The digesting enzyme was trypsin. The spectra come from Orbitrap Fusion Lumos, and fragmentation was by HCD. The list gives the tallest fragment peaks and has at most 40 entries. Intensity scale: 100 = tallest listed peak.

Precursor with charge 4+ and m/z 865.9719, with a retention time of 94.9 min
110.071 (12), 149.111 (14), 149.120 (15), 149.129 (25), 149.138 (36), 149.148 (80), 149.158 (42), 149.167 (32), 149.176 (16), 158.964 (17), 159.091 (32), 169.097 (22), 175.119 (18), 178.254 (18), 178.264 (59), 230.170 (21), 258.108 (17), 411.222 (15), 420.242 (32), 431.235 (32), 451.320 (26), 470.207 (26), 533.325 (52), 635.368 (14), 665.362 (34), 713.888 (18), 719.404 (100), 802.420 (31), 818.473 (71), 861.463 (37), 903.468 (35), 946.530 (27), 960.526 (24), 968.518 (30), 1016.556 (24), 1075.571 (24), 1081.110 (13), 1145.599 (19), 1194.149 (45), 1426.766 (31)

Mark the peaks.
| m/z | ion |
|---|---|
| 719.40 | b3 |
| 818.47 | b4 |
| 533.33 | b2 |
| 861.46 | precursor-H2O 4+ |
| 903.47 | y7 |
| 665.36 | y5 |
| 159.09 | imm W |
| 420.24 | b1 |
| 1426.77 | y12 |
| 802.42 | y6 |
| 968.52 | b11 2+ |
| 946.53 | b5 |
| 1016.56 | y8 |
| 1075.57 | b6 |
| 960.53 | internal PESK(+304.21)DV |
| 169.10 | internal PA |
| 1145.60 | y9 |
| 713.89 | y12 2+ |
| 175.12 | y1 |
| 258.11 | internal QE |
| 411.22 | internal PALE |
| 635.37 | internal SK(+304.21)D |
| 110.07 | imm H |

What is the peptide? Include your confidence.
(+304.21)-DIWVQEPESK(+304.21)DVPALEITHTFLER - 99%

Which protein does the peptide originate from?
Amine oxidase [flavin-containing] A (Maoa, Q64133), residues 470 to 493.